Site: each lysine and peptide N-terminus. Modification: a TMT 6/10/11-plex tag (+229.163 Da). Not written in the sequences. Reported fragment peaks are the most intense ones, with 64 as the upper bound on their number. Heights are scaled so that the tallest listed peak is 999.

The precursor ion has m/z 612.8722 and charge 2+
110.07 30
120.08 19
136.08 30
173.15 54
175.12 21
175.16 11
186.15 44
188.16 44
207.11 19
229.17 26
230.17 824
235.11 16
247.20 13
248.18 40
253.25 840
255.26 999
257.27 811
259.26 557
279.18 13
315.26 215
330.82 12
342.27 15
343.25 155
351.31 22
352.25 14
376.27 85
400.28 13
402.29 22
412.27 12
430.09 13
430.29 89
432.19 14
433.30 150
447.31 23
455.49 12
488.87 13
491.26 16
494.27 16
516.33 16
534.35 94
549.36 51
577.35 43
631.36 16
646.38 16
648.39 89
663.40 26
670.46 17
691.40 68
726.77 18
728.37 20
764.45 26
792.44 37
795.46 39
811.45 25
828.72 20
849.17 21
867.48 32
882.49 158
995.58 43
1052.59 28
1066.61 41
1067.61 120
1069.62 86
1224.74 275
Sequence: ISFNTGK
Estimated probability: 0.99
Mods: only the fixed ones | Formula: C50[13C]8H95N11[15N]2O15 | Share of listed intensity explained: 37% | Bond coverage: 6 of 6 | Taxon: Pisum sativum | Residues whose order the peaks leave open: none
Peak identities:
376.27 → y1
433.30 → y2
534.35 → y3
648.39 → y4
795.46 → y5
882.49 → y6
343.25 → b1
430.29 → b2
577.35 → b3
691.40 → b4
792.44 → b5
516.33 → y3-H2O
631.36 → y4-NH3
412.27 → b2-H2O
315.26 → a1
402.29 → a2
549.36 → a3
663.40 → a4
764.45 → a5
1224.74 → prec
120.08 → imm F
230.17 → cleaved tag

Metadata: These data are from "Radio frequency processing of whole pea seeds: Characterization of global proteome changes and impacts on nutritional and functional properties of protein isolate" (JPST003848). Sampled organism(s): Lathyrus oleraceus subsp. oleraceus. Conditions of this sample: material: seed protein isolate. Digest: trypsin. The mass spectrometer was Q Exactive.